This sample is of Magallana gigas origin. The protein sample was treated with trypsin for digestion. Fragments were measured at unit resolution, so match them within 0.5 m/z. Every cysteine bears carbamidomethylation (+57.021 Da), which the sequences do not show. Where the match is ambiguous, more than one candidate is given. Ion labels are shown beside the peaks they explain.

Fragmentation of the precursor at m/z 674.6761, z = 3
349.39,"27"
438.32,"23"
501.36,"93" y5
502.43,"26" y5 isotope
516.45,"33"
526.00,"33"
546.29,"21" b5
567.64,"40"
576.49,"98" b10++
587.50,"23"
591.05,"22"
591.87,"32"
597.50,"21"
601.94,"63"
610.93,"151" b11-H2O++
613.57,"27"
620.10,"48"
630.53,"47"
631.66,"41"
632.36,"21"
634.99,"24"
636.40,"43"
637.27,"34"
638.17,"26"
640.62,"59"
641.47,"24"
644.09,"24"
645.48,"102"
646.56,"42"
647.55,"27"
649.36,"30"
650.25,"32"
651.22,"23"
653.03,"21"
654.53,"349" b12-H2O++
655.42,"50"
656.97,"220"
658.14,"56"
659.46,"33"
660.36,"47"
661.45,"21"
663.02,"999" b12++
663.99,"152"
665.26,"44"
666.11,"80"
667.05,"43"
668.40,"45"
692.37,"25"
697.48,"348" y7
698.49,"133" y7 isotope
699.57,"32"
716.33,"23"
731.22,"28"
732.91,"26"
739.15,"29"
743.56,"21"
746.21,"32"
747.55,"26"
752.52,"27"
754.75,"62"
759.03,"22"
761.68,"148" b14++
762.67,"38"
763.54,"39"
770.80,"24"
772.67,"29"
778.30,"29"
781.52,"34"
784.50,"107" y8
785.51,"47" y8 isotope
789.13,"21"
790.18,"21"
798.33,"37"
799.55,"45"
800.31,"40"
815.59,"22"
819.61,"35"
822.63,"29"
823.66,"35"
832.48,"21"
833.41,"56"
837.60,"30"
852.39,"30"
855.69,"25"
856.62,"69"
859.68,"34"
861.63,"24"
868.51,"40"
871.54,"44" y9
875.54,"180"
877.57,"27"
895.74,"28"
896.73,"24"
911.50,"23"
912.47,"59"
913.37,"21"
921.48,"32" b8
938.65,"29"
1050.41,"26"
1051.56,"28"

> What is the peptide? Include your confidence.
TGSHYLYVETSSPVPVGTK
Chance of being right: 99%

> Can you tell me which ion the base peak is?
The identity of the m/z 663.02 peak is b12++: the first 12 residues (TGSHYLYVETSS), charge 2+.

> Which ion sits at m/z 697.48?
The ion y7 accounts for m/z 697.48: the last 7 residues (PVPVGTK), charge 1+.